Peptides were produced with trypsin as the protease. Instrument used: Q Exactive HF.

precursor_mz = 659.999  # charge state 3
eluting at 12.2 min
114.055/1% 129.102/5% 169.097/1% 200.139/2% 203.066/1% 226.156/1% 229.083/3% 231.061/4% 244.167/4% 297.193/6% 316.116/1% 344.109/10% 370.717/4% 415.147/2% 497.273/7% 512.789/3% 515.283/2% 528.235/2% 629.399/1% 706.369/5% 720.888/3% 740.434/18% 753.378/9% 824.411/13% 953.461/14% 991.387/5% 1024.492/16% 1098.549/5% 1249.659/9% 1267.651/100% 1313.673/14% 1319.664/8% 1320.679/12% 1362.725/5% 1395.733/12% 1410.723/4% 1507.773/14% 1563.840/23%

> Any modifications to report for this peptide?
Yes. Mods: acetylation on the N-terminus.

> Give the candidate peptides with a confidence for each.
{"(+42.01)-ADDAPAKPTEEAPKAEAPK": 0.99}

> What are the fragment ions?
mz,ion
1267.651,y(12)+
1563.840,y(15)+
740.434,y(7)+
1395.733,y(13)+
344.109,b(3)+
1249.659,y(12)-H2O+
497.273,y(5)-H2O+
297.193,y(3)-H2O+
129.102,y(1)-H2O+
370.717,y(7)++
244.167,y(2)+
231.061,int(DD)
229.083,b(2)+
415.147,b(4)+
528.235,int(PTEEA)
515.283,y(5)+
200.139,int(AK)
169.097,int(AP)
226.156,y(2)-H2O+
316.116,a(3)+
203.066,int(DD-CO)
114.055,b(1)+

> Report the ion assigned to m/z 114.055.
What appears at m/z 114.055 is b(1)+, namely the first residue (A), charge 1+.

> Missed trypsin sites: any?
Missed sites: 1, after K14.

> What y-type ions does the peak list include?
y2, y5, y7, y12, y13 and y15.